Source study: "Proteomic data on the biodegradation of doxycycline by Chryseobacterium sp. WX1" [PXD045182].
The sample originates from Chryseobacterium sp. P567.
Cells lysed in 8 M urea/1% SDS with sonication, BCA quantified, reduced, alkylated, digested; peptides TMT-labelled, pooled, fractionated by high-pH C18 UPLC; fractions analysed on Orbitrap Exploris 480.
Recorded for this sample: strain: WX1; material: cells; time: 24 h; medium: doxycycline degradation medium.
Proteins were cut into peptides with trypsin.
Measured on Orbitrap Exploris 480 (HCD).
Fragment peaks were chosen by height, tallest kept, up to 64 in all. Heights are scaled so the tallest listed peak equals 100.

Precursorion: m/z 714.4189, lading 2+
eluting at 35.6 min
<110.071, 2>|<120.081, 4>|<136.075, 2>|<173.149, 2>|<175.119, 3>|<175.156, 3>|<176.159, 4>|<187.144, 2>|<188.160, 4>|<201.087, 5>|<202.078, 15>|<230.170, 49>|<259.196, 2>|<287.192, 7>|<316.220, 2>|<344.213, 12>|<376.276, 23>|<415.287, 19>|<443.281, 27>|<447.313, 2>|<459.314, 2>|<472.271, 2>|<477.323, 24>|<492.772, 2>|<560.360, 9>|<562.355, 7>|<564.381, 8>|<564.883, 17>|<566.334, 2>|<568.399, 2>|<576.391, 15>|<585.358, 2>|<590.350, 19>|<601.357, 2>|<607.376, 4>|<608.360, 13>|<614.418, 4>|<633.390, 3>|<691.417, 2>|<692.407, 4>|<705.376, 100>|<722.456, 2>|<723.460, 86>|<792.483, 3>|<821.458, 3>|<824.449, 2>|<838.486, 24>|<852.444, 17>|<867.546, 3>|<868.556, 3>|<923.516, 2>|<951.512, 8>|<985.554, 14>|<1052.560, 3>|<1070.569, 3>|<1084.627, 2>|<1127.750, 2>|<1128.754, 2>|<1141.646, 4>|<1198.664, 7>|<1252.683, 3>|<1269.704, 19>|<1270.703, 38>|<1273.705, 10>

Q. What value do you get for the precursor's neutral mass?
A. Using (m/z − 1.00728) × 2, the mass is 1426.823 Da.

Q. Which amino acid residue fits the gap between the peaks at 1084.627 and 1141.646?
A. The observed gap, 57.019, agrees with the residue mass of glycine (G), 57.021.

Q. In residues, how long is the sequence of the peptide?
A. The peptide has 9 residues.

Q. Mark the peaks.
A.
376.28,y1 +K[TMT6plex]
477.32,y2 +T
576.39,y3 +V
723.46,y4 +F
838.49,y5 +N[Deamidated]
985.55,y6 +F
1084.63,y7 +V
1141.65,y8 +G
287.19,b1 +[TMT6plex]-G
344.21,b2 +G
443.28,b3 +V
590.35,b4 +F
705.38,b5 +N[Deamidated]
852.44,b6 +F
951.51,b7 +V
1052.56,b8 +T
459.31,y2-H2O
821.46,y5-NH3
259.20,a1
316.22,a2
415.29,a3
562.36,a4
824.45,a6
923.52,a7
120.08,imm. F
230.17,cleaved tag

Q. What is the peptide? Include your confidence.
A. [TMT6plex]-GGVFN[Deamidated]FVTK[TMT6plex]
Probability: 0.99

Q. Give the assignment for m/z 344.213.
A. It is b2 at m/z 344.213: the first 2 residues (GG), charge 1+.

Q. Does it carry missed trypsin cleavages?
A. Missed cleavages: none.